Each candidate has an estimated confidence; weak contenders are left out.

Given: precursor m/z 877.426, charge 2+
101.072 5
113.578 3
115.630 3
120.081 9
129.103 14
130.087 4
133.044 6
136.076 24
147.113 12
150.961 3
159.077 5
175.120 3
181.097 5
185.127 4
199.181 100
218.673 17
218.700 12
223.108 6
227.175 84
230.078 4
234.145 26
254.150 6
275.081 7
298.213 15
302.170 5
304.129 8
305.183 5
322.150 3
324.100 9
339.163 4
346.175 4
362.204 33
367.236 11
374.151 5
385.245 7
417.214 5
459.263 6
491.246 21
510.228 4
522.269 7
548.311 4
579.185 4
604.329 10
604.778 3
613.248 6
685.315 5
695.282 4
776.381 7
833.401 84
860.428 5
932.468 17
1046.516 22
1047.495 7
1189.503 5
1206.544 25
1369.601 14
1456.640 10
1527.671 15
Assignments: y1 +K = 147.113; y2 +S = 234.145; y3 +A = 305.183; y4 +G = 362.204; y5 +E = 491.246; y6 +I = 604.329; y7 +D(cam) = 776.381; y8 +G = 833.401; y9 +V = 932.468; y10 +N = 1046.516; y11 +C(cam) = 1206.544; y12 +Y = 1369.601; y12²⁺ = 685.315; y13 +S = 1456.640; y14 +A = 1527.671; b2 +LI = 227.175; b3 +A = 298.213; b4 +S = 385.245; b5 +Y = 548.311; y1-H2O = 129.103; y1-NH3 = 130.087; b4-H2O = 367.236; a2 = 199.181; AS internal = 159.077; IA internal = 185.127; GD(cam) internal = 230.078; C(cam)N internal = 275.081; YC(cam) internal = 324.100; C(cam)NV internal = 374.151; imm(C(cam)) = 133.044; imm(Y) = 136.076
Putative IDs:
1. LIASYC(cam)NVGD(cam)IEGASK (0.90)
Bond coverage: 14 of 15
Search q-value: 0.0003
From protein: Leucine-rich PPR motif-containing protein, mitochondrial (LRPPRC, P42704)
Residues: 203-218
Organism: Homo sapiens

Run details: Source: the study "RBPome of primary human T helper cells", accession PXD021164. Taxon: Homo sapiens. Recorded for this sample: material: CD4+ T helper cells (TH0 culture); treatment: UV crosslinking; extract: oligo-dT RNA interactome capture eluate, RNase treated. Protease for the digest: trypsin. Note that the data were acquired on Q Exactive HF with HCD fragmentation.